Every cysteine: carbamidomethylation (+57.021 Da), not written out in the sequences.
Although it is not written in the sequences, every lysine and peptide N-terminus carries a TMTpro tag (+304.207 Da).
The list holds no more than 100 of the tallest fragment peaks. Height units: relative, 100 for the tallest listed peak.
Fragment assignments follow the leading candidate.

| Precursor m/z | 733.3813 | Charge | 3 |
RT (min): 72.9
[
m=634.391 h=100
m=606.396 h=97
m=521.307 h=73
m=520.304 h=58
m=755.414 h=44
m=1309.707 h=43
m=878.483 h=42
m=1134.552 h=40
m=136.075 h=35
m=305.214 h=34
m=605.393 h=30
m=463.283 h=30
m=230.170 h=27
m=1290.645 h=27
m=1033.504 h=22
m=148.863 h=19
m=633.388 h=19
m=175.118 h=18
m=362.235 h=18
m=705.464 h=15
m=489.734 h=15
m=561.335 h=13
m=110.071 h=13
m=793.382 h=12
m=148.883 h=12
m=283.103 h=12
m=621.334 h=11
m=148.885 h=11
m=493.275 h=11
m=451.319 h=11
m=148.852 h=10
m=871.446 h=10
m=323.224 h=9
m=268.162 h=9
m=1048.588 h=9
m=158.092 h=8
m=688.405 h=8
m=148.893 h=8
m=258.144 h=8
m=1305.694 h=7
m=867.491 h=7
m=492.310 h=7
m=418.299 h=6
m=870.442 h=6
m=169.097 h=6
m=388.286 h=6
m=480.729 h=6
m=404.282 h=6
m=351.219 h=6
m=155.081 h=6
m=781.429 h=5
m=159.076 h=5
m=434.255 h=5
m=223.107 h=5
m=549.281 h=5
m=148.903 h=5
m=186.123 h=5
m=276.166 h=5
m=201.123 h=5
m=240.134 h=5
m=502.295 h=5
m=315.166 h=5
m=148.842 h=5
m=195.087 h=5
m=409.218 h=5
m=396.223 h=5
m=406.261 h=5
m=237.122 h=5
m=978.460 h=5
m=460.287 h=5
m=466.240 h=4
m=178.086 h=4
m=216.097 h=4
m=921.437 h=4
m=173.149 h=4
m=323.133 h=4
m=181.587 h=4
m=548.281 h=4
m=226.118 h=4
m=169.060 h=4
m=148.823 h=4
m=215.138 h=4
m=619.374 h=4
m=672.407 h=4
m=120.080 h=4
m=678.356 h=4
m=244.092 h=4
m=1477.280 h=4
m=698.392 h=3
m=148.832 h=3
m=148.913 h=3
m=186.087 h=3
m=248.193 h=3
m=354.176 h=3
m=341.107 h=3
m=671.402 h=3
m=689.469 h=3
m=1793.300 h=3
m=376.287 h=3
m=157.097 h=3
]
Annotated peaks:
ion	m/z
y1 +R	175.118
y8	781.429
y9 +P	878.483
y11 +GL	1048.588
b1 +G	362.235
b2 +M	493.275
b3 +Q	621.334
b4 +G	678.356
b5 +D	793.382
b6 +Q	921.437
b7 +G	978.460
y1-NH3	158.092
y4-NH3	409.218
y5-NH3	466.240
tag ion	305.214
Peptide: GMQGDQGATGLPGIQGPPGR 0.90
Mods: only the fixed ones | Theoretical neutral mass: 2197.1234 Da | Matched intensity: 15% | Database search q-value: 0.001 | From protein: Collagen alpha-1(IX) chain (Col9a1, Q8BSQ4) | Organism: Mus musculus | Order taken from the database: A8-T9, G10-L11, G13-G19

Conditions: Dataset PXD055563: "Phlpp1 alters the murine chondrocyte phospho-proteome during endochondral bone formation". Derived from Mus musculus. Enzymatic digestion was performed using trypsin. MS instrument: Orbitrap Fusion Lumos.